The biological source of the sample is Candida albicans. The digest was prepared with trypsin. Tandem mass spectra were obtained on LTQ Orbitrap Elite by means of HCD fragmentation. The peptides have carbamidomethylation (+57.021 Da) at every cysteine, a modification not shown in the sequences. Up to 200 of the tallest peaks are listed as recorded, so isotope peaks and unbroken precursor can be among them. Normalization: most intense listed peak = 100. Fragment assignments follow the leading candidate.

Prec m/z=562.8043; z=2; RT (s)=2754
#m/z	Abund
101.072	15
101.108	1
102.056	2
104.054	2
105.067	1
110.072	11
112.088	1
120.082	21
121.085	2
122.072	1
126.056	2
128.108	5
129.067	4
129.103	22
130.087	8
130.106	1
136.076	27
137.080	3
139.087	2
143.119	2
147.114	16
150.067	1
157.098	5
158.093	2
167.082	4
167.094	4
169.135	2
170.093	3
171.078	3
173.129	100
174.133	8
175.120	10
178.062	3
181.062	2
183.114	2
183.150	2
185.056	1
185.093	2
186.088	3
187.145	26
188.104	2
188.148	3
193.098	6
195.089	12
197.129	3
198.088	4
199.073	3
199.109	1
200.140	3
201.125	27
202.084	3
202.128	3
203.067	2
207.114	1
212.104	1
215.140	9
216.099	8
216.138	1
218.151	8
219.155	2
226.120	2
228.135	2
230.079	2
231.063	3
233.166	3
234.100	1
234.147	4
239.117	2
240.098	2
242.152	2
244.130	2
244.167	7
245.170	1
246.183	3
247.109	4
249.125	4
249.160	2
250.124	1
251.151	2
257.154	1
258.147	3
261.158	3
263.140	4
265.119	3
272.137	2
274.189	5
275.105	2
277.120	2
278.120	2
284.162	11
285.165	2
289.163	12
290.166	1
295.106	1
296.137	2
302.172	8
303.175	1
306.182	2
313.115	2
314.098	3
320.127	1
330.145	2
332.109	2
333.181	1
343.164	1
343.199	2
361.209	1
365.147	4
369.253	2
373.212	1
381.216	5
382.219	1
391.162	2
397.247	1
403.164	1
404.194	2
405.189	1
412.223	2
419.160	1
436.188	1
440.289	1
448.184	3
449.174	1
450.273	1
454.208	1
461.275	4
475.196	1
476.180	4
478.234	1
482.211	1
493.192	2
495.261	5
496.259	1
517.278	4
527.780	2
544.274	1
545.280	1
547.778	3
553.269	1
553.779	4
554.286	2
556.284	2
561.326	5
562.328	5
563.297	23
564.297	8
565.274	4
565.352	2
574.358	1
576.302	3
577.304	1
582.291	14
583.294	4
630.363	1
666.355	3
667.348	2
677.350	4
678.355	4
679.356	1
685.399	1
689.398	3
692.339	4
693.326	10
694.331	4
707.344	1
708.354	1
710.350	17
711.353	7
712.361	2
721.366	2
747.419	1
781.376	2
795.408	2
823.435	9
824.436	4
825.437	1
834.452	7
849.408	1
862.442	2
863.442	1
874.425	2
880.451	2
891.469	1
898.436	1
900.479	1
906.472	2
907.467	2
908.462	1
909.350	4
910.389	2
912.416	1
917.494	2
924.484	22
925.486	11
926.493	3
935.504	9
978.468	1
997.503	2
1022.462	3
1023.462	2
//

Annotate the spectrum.
- y1, 147.114
- y2, 218.151
- y3, 381.216
- y4, 495.261
- y5, 582.291
- y6, 710.350
- y7, 823.435
- y7^2, 412.223
- y8, 924.484
- b2, 201.125
- b3, 302.172
- y1-H2O, 129.103
- y1-NH3, 130.087
- y2-H2O, 200.140
- y4-NH3, 478.234
- y6-H2O, 692.339
- y6-NH3, 693.326
- y8-H2O, 906.472
- b2-H2O, 183.114
- b3-H2O, 284.162
- b4-H2O, 397.247
- a2, 173.129
- int IT-CO, 187.145
- int QS-CO, 188.104
- int IT-H2O, 197.129
- int QS-H2O, 198.088
- int SN, 202.084
- int IT, 215.140
- int QS, 216.099
- int LQ, 242.152
- int QSN, 330.145
- int TLQ, 343.199
- int SNY, 365.147
- int SNYA, 436.188
- imm Q, 101.072
- imm K, 101.108
- imm Y, 136.076
- y1-H2O M+1, 130.106
- imm Y M+1, 137.080
- a2 M+1, 174.133
- int IT-CO M+1, 188.148
- b2 M+1, 202.128
- y2 M+1, 219.155
- b3-H2O M+1, 285.165
- b3 M+1, 303.175
- y3 M+1, 382.219
- y4 M+1, 496.259
- y5 M+1, 583.294
- y6-NH3 M+1, 694.331
- y6 M+1, 711.353
- y6 M+2, 712.361
- y7 M+1, 824.436
- y7 M+2, 825.437
- y8 M+1, 925.486
- y8 M+2, 926.493

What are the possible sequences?
SITLQSNYAK
Estimated confidence: almost certain

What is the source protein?
Mitochondrial 37S ribosomal protein MRP51 (CAALFM_C204790CA, A0A1D8PH91), residues 280 to 289.

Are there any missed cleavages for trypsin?
None were missed.